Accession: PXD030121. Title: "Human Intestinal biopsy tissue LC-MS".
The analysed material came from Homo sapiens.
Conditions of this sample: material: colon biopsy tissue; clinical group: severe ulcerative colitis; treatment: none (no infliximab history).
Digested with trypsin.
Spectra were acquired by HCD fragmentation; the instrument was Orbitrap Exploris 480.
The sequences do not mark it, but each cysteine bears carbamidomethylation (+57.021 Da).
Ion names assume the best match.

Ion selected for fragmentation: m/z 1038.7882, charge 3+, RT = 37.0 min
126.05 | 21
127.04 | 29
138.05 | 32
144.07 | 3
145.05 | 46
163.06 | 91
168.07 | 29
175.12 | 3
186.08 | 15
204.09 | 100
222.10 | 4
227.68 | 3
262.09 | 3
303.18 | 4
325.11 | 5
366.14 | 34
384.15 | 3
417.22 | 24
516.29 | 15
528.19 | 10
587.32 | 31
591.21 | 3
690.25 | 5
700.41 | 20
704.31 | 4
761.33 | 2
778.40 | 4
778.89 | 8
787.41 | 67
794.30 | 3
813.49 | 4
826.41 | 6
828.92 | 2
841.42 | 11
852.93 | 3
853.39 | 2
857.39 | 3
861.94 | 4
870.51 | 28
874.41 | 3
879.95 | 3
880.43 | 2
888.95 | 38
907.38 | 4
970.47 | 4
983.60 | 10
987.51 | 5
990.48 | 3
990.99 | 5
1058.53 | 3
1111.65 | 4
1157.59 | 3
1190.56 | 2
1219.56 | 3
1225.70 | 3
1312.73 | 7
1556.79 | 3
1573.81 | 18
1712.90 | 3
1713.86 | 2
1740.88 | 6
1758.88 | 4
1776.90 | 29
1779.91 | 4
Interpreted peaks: y1 +R = 175.12, y2 +Q = 303.18, y3 +N = 417.22, y4 +V = 516.29, y5 +A = 587.32, y6 +L = 700.41, y7 +L = 813.49, y8 +G = 870.51, y9 +L = 983.60, y10 +Q = 1111.65, y11 +N = 1225.70, y12 +S = 1312.73, b2 +NM[Oxidation] = 262.09, b5 +SNQ = 591.21, b6 +L = 704.31, b7 +G = 761.33, b8 +L = 874.41, b10 +LA = 1058.53, b11 +V = 1157.59, b8-NH3 = 857.39, b9-NH3 = 970.47, HexNAc fragment oxonium = 138.05, HexNAc fragment oxonium = 144.07, HexNAc-2H2O oxonium = 168.07, HexNAc-H2O oxonium = 186.08, HexNAc oxonium = 204.09, HexHexNAc oxonium = 366.14, Hex2HexNAc oxonium = 528.19, Y0²⁺ = 787.41, Y1²⁺ = 888.95, Y2²⁺ = 990.48, Y0 = 1573.81, Y1 = 1776.90, Y2²⁺+i = 990.99
Candidate: N[Glycan:HexNAc2Hex7]M[Oxidation]SNQLGLLAVNQR
Estimated probability: 90%
Lower-ranked matches: none close
Monoisotopic mass: 3113.3327 Da
Bond coverage: 12 of 13
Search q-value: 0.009
Protein match: Myeloperoxidase (MPO, P05164)
Protein positions: 355-368
Organism: Homo sapiens
Measured neutral mass: 3113.343 Da
Residues whose order the peaks leave open: N1-M2